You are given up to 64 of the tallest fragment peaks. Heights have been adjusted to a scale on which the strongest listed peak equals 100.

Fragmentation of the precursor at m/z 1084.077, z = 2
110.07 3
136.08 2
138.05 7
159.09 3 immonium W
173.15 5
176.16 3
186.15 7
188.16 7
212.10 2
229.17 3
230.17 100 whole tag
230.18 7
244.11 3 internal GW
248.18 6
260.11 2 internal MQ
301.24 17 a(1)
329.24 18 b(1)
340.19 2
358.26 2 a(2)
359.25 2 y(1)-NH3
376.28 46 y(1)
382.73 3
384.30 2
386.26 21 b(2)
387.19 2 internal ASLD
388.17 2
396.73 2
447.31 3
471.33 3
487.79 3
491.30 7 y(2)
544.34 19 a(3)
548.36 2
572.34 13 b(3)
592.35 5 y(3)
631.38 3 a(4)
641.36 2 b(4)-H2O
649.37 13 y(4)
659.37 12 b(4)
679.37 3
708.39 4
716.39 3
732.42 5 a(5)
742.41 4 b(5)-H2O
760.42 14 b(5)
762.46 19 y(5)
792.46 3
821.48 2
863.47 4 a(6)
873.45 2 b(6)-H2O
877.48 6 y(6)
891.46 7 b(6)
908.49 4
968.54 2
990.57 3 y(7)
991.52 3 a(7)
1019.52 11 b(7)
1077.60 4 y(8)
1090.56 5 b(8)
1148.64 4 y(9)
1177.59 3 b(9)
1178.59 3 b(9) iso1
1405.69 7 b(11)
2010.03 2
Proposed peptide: [TMT6plex]-VGWSTMQASLDLGTDK[TMT6plex]
Conf.: 99%
Not ruled out: none in contention
Mods: a TMT 6/10/11-plex tag on the N-terminus and a TMT 6/10/11-plex tag on K16; Explained intensity: 80%; Backbone bonds with an ion: 15 of 15; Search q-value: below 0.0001; Observed mass: 2166.139 Da

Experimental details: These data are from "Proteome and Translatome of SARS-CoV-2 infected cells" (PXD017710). The sample was taken from Homo sapiens. Protease for the digest: trypsin. Tandem mass spectra were obtained on Q Exactive HF by means of HCD fragmentation.